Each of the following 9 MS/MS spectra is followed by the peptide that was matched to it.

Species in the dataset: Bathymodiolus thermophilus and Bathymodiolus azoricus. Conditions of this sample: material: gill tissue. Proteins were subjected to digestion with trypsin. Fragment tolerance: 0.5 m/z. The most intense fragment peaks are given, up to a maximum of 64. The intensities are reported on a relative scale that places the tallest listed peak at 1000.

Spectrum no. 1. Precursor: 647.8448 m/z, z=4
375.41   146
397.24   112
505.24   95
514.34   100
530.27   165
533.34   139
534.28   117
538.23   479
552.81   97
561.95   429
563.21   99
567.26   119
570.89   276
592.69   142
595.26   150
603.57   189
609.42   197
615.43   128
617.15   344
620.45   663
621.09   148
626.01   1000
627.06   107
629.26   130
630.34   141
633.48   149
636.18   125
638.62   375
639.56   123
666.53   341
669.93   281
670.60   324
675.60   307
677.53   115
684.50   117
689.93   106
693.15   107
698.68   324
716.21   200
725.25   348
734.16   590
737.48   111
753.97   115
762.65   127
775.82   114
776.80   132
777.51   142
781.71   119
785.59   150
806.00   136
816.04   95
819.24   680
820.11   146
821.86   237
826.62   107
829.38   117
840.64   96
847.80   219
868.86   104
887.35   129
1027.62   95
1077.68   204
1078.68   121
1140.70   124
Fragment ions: y4 at 538.23 | y5 at 609.42 | y7 at 737.48 | y12++ at 561.95 | y14++ at 626.01 | y15++ at 675.60 | y17++ at 781.71 | b9 at 1027.62 | b10 at 1140.70 | b13++ at 698.68 | b14++ at 734.16 | b15++ at 762.65 | b16++ at 819.24 | b17++ at 847.80 | y16++ or b14-H2O++ at 725.25
Likeliest peptide: TIIEDNIDILVVGAGLGGTGAAYEAR, fairly confident, 90%
Modifications: none | Bond coverage: 12 of 25

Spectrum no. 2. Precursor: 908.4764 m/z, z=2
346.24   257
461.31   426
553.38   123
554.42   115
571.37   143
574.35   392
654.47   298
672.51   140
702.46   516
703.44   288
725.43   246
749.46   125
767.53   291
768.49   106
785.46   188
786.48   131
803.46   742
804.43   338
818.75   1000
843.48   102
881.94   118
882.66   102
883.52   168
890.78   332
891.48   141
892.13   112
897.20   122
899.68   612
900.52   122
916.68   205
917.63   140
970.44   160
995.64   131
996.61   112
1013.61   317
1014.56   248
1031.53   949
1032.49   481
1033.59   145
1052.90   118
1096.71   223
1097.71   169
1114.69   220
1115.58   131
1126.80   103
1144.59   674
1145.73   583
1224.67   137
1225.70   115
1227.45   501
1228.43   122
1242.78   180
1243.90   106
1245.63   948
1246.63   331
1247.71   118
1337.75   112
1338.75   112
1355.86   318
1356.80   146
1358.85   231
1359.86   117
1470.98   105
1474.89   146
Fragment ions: y3 at 346.24 | y4 at 461.31 | y5 at 574.35 | y6 at 702.46 | y7 at 803.46 | y8 at 916.68 | y9 at 1031.53 | y10 at 1144.59 | y11 at 1245.63 | y12 at 1358.85 | b6 at 571.37 | b7 at 672.51 | b8 at 785.46 | b10 at 1013.61 | b11 at 1114.69 | b12 at 1242.78 | b13 at 1355.86 | b6-H2O at 553.38 | b7-H2O at 654.47 | b8-H2O at 767.53 | b10-H2O at 995.64 | b11-H2O at 1096.71 | b12-H2O at 1224.67 | b13-H2O at 1337.75 | b13-NH3 at 1338.75 | precursor-H2O++ at 899.68 | y6 iso1 at 703.44 | b8-H2O iso1 at 768.49 | y7 iso1 at 804.43 | y8 iso1 at 917.63 | y9 iso1 at 1032.49 | b11-H2O iso1 at 1097.71 | b11 iso1 at 1115.58 | y10 iso1 at 1145.73 | b12 iso1 at 1243.90 | y11 iso1 at 1246.63 | b13 iso1 at 1356.80 | y12 iso1 at 1359.86
Likeliest peptide: LAGTDLTLDLTQIDNGR, confident, 99%
Modifications: none | Bond coverage: 10 of 16

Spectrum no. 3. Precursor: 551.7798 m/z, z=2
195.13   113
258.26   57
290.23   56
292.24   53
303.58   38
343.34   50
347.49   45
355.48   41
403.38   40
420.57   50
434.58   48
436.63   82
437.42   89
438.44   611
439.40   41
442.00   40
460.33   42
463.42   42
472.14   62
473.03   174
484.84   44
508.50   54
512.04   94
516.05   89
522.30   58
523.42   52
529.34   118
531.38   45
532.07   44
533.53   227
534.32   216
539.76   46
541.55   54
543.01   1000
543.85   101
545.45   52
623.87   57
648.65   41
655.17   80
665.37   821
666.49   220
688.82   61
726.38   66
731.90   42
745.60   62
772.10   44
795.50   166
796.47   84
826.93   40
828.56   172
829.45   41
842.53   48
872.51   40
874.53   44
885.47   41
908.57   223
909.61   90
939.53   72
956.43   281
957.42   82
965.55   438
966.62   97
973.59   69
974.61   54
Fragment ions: y3 at 438.44 | y6 at 795.50 | y7 at 908.57 | y8 at 965.55 | b2 at 195.13 | b4 at 437.42 | b6 at 665.37 | b7 at 828.56 | b8 at 956.43 | y2-NH3 at 258.26 | b3-H2O at 290.23 | b8-NH3 at 939.53 | precursor-H2O++ at 543.01 | y3 iso1 at 439.40 | y6 iso1 at 796.47 | b7 iso1 at 829.45 | y7 iso1 at 909.61 | b8 iso1 at 957.42 | y8 iso1 at 966.62
Likeliest peptide: HGIEIDYQK, confident, 99%
Modifications: none | Bond coverage: 7 of 8

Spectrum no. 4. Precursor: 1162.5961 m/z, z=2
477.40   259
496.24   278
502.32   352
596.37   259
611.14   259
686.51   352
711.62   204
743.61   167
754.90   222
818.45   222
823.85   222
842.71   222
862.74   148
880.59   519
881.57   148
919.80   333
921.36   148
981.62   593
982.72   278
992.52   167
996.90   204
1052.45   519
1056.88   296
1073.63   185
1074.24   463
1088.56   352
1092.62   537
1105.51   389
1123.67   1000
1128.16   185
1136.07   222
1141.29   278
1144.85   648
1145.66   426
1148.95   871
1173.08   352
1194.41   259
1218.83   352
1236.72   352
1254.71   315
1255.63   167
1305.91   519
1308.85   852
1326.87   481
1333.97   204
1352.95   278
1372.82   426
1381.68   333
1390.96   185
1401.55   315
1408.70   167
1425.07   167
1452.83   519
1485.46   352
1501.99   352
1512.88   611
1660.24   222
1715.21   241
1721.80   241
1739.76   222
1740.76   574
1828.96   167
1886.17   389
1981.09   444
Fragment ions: y4 at 496.24 | y5 at 611.14 | y8 at 880.59 | y9 at 981.62 | y10 at 1052.45 | y11 at 1123.67 | y12 at 1236.72 | y14 at 1452.83 | y17 at 1739.76 | b11 at 1088.56 | b16 at 1501.99 | b19 at 1828.96 | b20 at 1886.17 | y17-H2O at 1721.80 | b13-H2O at 1254.71 | y8 iso1 at 881.57 | y9 iso1 at 982.72 | b13-H2O iso1 at 1255.63
Likeliest peptide: VTIATVDTATDLAATGLVDGEYK, confident, 99%
Modifications: none | Bond coverage: 11 of 22

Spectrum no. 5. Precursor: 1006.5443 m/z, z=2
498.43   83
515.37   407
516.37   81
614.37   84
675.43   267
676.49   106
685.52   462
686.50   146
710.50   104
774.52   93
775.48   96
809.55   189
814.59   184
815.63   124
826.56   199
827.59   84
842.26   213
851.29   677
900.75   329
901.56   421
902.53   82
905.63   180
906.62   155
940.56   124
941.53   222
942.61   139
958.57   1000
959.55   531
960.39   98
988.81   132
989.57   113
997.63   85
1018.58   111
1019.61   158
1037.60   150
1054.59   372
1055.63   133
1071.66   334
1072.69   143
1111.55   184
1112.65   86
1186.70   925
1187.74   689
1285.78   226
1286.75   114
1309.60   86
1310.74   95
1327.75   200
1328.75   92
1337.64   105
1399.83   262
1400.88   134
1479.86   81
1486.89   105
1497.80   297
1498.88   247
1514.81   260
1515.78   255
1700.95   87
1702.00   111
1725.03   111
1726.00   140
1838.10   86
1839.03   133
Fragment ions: y4 at 515.37 | y6 at 685.52 | y7 at 814.59 | y8 at 901.56 | y9 at 958.57 | y10 at 1071.66 | y11 at 1186.70 | y12 at 1285.78 | y13 at 1399.83 | y14 at 1514.81 | y15 at 1700.95 | y15++ at 851.29 | y16++ at 900.75 | b4 at 498.43 | b7 at 826.56 | b8 at 941.53 | b9 at 1054.59 | b10 at 1111.55 | b12 at 1327.75 | b14 at 1497.80 | b16 at 1725.03 | b17 at 1838.10 | y9-H2O at 940.56 | b6-NH3 at 710.50 | b7-NH3 at 809.55 | b9-NH3 at 1037.60 | b12-H2O at 1309.60 | b12-NH3 at 1310.74 | b14-H2O at 1479.86 | precursor-H2O++ at 997.63 | y4 iso1 at 516.37 | y6 iso1 at 686.50 | y7 iso1 at 815.63 | b7 iso1 at 827.59 | y8 iso1 at 902.53 | b8 iso1 at 942.61 | y9 iso1 at 959.55 | b9 iso1 at 1055.63 | y10 iso1 at 1072.69 | b10 iso1 at 1112.65 | y11 iso1 at 1187.74 | y12 iso1 at 1286.75 | b12 iso1 at 1328.75 | y13 iso1 at 1400.88 | b14 iso1 at 1498.88 | y14 iso1 at 1515.78 | y15 iso1 at 1702.00 | b16 iso1 at 1726.00
Likeliest peptide: VIVWDNVDLGSEGINIIR, confident, 99%
Modifications: none | Bond coverage: 14 of 17

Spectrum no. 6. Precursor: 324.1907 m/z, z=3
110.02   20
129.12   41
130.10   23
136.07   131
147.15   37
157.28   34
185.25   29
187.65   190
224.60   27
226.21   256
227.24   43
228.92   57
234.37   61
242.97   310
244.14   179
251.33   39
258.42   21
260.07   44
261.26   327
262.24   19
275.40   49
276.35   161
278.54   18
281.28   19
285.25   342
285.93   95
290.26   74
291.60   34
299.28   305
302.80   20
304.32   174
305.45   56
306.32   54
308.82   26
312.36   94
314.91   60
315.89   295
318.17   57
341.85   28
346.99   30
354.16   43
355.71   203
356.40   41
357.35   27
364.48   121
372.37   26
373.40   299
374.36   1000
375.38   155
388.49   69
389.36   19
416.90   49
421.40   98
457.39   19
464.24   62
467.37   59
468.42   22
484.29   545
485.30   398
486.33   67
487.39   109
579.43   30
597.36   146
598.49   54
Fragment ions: y1 at 147.15 | y2 at 261.26 | y3 at 374.36 | y3++ at 187.65 | y4 at 487.39 | y5++ at 308.82 | y6++ at 373.40 | b2 at 226.21 | b4 at 484.29 | b4++ at 242.97 | b5 at 597.36 | b5++ at 299.28 | b6++ at 355.71 | y1-H2O at 129.12 | y6-H2O++ at 364.48 | y3 iso1 at 375.38 | b5 iso1 at 598.49
Likeliest peptide: KPEEIINK, confident, 99%
Modifications: none | Bond coverage: 6 of 7

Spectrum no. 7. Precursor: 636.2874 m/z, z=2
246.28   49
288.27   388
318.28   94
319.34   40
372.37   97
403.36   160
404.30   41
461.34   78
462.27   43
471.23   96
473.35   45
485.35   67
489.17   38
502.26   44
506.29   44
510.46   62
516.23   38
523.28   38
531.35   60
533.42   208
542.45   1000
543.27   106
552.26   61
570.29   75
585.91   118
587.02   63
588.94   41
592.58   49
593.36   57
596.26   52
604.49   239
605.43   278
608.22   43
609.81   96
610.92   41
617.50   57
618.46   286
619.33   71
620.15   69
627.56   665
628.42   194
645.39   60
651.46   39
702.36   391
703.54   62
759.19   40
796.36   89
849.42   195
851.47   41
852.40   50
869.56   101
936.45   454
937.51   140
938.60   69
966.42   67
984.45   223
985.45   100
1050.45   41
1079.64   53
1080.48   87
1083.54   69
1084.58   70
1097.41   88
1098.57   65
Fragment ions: y2 at 288.27 | y3 at 403.36 | y4 at 531.35 | y5 at 645.39 | y6 at 702.36 | y7 at 849.42 | y8 at 936.45 | y9 at 1083.54 | y9++ at 542.45 | y10++ at 585.91 | b5 at 570.29 | b8 at 869.56 | b9 at 984.45 | b10 at 1097.41 | y9-H2O++ at 533.42 | b3-H2O at 318.28 | b5-H2O at 552.26 | b8-H2O at 851.47 | b8-NH3 at 852.40 | b9-H2O at 966.42 | b10-H2O at 1079.64 | b10-NH3 at 1080.48 | precursor-H2O++ at 627.56 | y3 iso1 at 404.30 | y6 iso1 at 703.54 | y8 iso1 at 937.51 | b9 iso1 at 985.45 | b10 iso1 at 1098.57
Likeliest peptide: TSFSM(+15.99)GNQDIR, confident, 99%
Modifications: oxidation on M5 | Bond coverage: 10 of 10

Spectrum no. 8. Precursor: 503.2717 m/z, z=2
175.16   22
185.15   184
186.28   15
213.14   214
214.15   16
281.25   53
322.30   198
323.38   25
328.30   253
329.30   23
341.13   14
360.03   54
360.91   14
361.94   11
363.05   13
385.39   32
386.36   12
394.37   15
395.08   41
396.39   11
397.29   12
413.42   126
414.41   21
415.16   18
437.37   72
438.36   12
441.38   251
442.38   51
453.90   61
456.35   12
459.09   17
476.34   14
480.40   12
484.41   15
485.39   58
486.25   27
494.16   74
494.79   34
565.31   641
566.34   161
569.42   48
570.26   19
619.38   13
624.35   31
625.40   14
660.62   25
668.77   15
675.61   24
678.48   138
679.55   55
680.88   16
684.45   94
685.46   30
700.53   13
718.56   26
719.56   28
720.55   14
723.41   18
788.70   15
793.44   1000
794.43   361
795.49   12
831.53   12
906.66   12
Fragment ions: y1 at 175.16 | y2 at 322.30 | y3 at 437.37 | y5 at 565.31 | y6 at 678.48 | y7 at 793.44 | y8++ at 453.90 | b2 at 213.14 | b3 at 328.30 | b4 at 441.38 | b6 at 569.42 | b7 at 684.45 | a2 at 185.15 | a4 at 413.42 | y3 iso1 at 438.36 | b4 iso1 at 442.38 | y5 iso1 at 566.34 | b6 iso1 at 570.26 | y6 iso1 at 679.55 | b7 iso1 at 685.46 | y7 iso1 at 794.43
Likeliest peptide: VIDLGADFR, confident, 99%
Modifications: none | Bond coverage: 7 of 8

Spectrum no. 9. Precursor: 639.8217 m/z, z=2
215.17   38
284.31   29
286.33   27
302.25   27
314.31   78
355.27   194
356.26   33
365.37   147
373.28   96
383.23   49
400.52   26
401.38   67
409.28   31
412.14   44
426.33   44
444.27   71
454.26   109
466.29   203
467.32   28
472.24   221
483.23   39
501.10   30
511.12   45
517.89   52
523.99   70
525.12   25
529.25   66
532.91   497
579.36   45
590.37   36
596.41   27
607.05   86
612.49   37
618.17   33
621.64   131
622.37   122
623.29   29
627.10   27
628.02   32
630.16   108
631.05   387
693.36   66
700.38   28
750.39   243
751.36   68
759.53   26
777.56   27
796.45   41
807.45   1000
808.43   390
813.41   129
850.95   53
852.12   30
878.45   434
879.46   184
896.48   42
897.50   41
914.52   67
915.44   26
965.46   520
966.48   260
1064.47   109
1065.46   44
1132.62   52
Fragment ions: y3 at 365.37 | y4 at 466.29 | y5 at 579.36 | y6 at 693.36 | y7 at 750.39 | y8 at 807.45 | y9 at 878.45 | y10 at 965.46 | y10++ at 483.23 | y11 at 1064.47 | y11++ at 532.91 | y12++ at 590.37 | b2 at 215.17 | b3 at 314.31 | b5 at 472.24 | b6 at 529.25 | b8 at 700.38 | b9 at 813.41 | b10 at 914.52 | b12 at 1132.62 | b4-H2O at 383.23 | b5-H2O at 454.26 | b9-NH3 at 796.45 | b10-H2O at 896.48 | a3 at 286.33 | a4 at 373.28 | a5 at 444.27 | precursor-H2O++ at 631.05 | y4 iso1 at 467.32 | y7 iso1 at 751.36 | y8 iso1 at 808.43 | y9 iso1 at 879.46 | b10 iso1 at 915.44 | y10 iso1 at 966.48 | y11 iso1 at 1065.46
Likeliest peptide: VDVSAGGNITSMK, confident, 99%
Modifications: none | Bond coverage: 11 of 12